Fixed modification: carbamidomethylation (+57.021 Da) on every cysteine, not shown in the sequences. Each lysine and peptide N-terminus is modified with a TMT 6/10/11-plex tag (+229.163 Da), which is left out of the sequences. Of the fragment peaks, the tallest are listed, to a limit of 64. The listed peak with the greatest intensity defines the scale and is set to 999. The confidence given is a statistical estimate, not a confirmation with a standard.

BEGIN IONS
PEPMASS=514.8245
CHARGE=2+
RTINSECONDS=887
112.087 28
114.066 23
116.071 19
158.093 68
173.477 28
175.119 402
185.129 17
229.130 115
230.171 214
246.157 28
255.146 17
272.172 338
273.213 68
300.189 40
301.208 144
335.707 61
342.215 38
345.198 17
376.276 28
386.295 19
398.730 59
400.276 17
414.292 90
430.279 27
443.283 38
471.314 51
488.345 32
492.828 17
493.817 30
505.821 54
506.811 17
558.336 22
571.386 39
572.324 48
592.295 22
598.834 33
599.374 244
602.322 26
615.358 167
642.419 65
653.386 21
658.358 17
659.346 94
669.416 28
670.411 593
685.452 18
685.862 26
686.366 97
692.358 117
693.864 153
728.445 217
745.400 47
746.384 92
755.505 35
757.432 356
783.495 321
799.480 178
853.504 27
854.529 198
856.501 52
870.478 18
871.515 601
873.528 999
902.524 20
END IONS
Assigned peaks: y1 (175.119); y2 (246.157); y4 (430.279); y5 (558.336); y6 (615.358); y7 (728.445); b1 (301.208); b2 (414.292); b3 (471.314); b4 (599.374); b5 (670.411); b6 (783.495); b7 (854.529); y1-NH3 (158.093); y2-NH3 (229.130); y3-NH3 (342.215); b5-NH3 (653.386); a1 (273.213); a2 (386.295); a5 (642.419); a6 (755.505); precursor-H2O++ (505.821); int(AL) (185.129); imm. R-NH3 (112.087); intact tag (230.171)
Match: ALGQALAR - 0.99
Chemical formula: C42[13C]4H82N13[15N]O12
Precursor error: +0.3 ppm
Cleavages seen: 7 of 7
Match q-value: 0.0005
Precursor neutral mass: 1027.634 Da
Order taken from the database: none

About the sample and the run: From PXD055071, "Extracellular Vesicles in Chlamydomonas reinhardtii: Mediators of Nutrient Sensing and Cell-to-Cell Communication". Origin (species): Chlamydomonas reinhardtii. Recorded for this sample: material: extracellular vesicles from culture medium. The sample was digested using trypsin. Acquisition details: instrument Orbitrap Fusion, fragmentation HCD.